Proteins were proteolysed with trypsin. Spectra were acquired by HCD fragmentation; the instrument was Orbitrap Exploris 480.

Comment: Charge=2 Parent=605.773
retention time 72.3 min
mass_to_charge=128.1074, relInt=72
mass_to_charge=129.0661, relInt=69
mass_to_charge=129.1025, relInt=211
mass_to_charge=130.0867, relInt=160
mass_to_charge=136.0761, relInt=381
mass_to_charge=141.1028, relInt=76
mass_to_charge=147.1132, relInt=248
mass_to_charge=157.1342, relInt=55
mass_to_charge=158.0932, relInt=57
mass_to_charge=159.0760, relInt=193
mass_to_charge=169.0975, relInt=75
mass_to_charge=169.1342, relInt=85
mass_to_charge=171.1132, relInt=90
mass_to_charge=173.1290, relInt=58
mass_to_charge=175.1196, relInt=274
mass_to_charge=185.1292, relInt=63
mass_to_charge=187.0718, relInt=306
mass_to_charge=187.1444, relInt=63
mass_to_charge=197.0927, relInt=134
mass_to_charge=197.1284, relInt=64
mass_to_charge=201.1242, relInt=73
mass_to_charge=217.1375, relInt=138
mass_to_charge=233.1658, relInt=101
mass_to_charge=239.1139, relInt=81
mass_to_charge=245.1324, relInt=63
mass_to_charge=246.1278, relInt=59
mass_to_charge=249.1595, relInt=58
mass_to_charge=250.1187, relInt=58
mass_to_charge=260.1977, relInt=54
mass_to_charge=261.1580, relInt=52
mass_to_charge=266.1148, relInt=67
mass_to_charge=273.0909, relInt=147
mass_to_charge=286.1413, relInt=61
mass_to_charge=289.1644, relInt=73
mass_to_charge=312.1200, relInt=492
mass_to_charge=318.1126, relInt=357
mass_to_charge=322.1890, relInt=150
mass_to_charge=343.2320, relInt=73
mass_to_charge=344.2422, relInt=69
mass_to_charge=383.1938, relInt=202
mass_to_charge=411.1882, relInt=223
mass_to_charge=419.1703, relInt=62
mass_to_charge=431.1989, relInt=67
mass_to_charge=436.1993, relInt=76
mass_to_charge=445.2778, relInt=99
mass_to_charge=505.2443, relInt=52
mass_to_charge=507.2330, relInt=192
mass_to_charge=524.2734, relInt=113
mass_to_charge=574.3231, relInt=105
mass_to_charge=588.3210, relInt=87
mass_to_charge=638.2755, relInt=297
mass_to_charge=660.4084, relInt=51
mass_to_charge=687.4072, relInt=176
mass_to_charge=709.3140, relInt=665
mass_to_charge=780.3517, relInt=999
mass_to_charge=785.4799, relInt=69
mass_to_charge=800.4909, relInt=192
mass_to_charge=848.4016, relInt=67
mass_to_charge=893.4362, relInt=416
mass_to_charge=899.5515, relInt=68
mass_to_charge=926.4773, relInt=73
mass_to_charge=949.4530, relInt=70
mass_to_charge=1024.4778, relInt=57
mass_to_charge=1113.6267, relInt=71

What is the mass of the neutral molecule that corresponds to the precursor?
It comes to 1209.531 Da, via (m/z − 1.00728) × 2.

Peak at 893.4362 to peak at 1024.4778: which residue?
A residue mass of 131.0405, that of methionine (M), matches the observed gap of 131.0416.

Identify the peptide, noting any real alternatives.
DAMLAAMAC[Carbamidomethyl]TR - 99%

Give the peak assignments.
780.3517 is y7; 709.3140 is y6; 893.4362 is y8; 318.1126 is b3; 187.0718 is b2; 638.2755 is y5; 175.1196 is y1; 159.0760 is a2; 507.2330 is y4; 217.1375 is int(ML-CO); 436.1993 is y3; 431.1989 is b4; 245.1324 is int(ML); 185.1292 is int(LA); 419.1703 is y3-NH3; 1024.4778 is y9; 158.0932 is y1-NH3; 157.1342 is int(LA-CO)

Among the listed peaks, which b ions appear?
b2, b3 and b4.

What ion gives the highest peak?
The ion observed at m/z 780.3517 is y7. It represents the last 7 residues (AAMACTR), charge 1+.

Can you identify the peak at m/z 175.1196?
The peak at m/z 175.1196 is assigned to y1, which represents the last residue (R), charge 1+.

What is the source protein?
Aminopeptidase (101745887, I3VR83), residues 788 to 798 (not unique: other genes encoding it, 2).